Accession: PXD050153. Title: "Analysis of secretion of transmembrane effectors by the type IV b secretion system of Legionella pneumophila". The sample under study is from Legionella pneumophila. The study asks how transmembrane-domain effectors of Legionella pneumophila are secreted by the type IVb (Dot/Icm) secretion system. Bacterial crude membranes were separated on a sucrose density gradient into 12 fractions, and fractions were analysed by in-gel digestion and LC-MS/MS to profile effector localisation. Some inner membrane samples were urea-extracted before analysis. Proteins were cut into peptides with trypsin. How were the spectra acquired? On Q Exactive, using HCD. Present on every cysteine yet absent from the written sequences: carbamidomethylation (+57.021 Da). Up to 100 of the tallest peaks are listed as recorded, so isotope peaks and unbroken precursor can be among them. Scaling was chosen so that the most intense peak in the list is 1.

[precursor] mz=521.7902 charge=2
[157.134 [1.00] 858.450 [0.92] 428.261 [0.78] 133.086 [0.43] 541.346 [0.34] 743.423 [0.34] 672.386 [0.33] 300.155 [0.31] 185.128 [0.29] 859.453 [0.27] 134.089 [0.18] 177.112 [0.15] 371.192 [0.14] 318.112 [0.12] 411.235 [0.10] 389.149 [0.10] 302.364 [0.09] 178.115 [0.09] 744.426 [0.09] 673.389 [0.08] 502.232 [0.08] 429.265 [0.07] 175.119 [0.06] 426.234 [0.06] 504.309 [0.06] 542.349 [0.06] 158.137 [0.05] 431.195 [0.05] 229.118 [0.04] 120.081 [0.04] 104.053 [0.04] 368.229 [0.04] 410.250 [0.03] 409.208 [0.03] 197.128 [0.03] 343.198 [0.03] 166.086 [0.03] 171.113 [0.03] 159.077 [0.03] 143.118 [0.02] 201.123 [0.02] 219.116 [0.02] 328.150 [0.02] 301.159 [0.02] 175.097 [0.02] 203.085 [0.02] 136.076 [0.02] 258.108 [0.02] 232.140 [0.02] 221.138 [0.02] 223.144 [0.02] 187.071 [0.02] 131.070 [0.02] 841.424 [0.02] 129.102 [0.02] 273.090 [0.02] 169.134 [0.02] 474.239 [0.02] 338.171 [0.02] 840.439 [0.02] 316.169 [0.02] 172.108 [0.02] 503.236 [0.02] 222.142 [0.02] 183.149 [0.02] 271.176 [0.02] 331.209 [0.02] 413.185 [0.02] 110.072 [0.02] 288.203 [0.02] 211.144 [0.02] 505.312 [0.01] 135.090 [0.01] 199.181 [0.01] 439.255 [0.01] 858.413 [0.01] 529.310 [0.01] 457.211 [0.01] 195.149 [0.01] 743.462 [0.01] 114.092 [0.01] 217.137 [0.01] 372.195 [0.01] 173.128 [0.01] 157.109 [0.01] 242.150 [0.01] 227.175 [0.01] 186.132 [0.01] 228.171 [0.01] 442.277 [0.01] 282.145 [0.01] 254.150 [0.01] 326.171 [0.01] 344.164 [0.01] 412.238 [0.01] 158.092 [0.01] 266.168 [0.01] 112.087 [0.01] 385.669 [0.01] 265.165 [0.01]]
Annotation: y1 at 175.119; y2 at 232.140; y3 at 331.209; y4 at 428.261; y5 at 541.346; y5^2+ at 271.176; y6 at 672.386; y7 at 743.423; y8 at 858.450; b2 at 185.128; b3 at 300.155; b4 at 371.192; b5 at 502.232; y1-H2O at 157.109; y1-NH3 at 158.092; y4-H2O at 410.250; y4-NH3 at 411.235; y8-H2O at 840.439; y8-NH3 at 841.424; b3-H2O at 282.145; a2 at 157.134; a4 at 343.198; a5 at 474.239; internal DA-CO at 159.077; internal PV-CO at 169.134; internal IP-CO at 183.149; internal DA at 187.071; internal PV at 197.128; internal ID-CO at 201.123; internal AM at 203.085; internal IP at 211.144; internal ID at 229.118; internal PVG at 254.150; internal AMI at 316.169; internal DAM at 318.112; internal IDAM at 431.195; immonium M at 104.053; immonium R-NH3 at 112.087; a2 iso1 at 158.137; b2 iso1 at 186.132; b3 iso1 at 301.159; b4 iso1 at 372.195; y4-NH3 iso1 at 412.238; y4 iso1 at 429.265; b5 iso1 at 503.236; y5 iso1 at 542.349; y6 iso1 at 673.389; y7 iso1 at 744.426; y8 iso1 at 859.453
Putative peptide: AIDAMIPVGR
P(correct): 99%
Modifications: none
Molecular formula: C45H79N13O13S
Calculated monoisotopic mass: 1041.5641 Da
Backbone bonds with an ion: 8 of 9
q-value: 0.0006
Protein match: ATP synthase subunit alpha 2 (atpA2, Q5ZR99)
Protein positions: 156-165
Measured neutral mass: 1041.566 Da
Residues whose order the peaks leave open: A1-I2